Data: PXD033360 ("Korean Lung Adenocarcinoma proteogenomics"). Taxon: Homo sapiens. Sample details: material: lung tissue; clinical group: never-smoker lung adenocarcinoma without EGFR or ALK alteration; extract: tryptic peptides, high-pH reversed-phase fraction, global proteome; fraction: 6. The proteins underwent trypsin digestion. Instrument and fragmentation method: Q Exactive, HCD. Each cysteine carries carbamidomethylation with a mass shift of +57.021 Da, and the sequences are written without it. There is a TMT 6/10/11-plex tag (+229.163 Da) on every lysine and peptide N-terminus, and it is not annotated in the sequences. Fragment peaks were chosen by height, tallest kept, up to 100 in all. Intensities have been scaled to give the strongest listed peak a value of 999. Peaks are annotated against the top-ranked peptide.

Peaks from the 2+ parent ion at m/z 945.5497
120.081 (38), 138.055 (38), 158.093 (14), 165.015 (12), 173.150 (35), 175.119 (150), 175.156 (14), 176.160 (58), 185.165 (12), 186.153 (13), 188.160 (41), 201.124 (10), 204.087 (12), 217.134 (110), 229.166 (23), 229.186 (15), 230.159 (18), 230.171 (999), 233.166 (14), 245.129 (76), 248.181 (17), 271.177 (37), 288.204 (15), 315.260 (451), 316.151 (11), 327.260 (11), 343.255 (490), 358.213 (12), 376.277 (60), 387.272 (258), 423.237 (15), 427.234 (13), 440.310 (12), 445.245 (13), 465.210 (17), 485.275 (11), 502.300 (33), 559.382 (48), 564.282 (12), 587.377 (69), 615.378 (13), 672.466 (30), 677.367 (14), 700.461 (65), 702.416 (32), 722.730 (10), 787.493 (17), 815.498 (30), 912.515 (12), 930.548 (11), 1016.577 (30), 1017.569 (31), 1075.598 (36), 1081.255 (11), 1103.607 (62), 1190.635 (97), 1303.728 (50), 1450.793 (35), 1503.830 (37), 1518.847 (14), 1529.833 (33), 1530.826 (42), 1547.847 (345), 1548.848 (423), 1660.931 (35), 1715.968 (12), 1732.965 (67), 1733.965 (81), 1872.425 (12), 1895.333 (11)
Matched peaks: 120.081 [immonium F], 158.093 [y1-NH3], 175.119 [y1], 201.124 [int LS], 217.134 [int PF-CO], 230.171 [intact tag], 245.129 [int PF], 271.177 [y2-NH3], 288.204 [y2], 315.260 [a1], 316.151 [int SLD], 343.255 [b1], 358.213 [int PFL], 387.272 [y3], 440.310 [b2], 445.245 [int PFLS], 485.275 [y4-NH3], 502.300 [y4], 559.382 [a3], 587.377 [b3], 615.378 [y5], 672.466 [a4], 700.461 [b4], 702.416 [y6], 787.493 [b5], 815.498 [y7], 912.515 [y8-NH3], 1016.577 [y9], 1075.598 [b8], 1103.607 [y10], 1190.635 [y11], 1303.728 [y12], 1450.793 [y13], 1503.830 [b12], 1529.833 [y14-H2O], 1530.826 [y14-NH3], 1547.847 [y14], 1548.848 [y14 13C], 1715.968 [b14]
Peptide: LPFLSSSNLSLDVLR
P(correct): 99%
Modifications: only the fixed ones; Formula: C83[13C]4H145N20[15N]O25; Calculated mass: 1889.0825 Da; Matched intensity: 85%; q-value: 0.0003; Species: Homo sapiens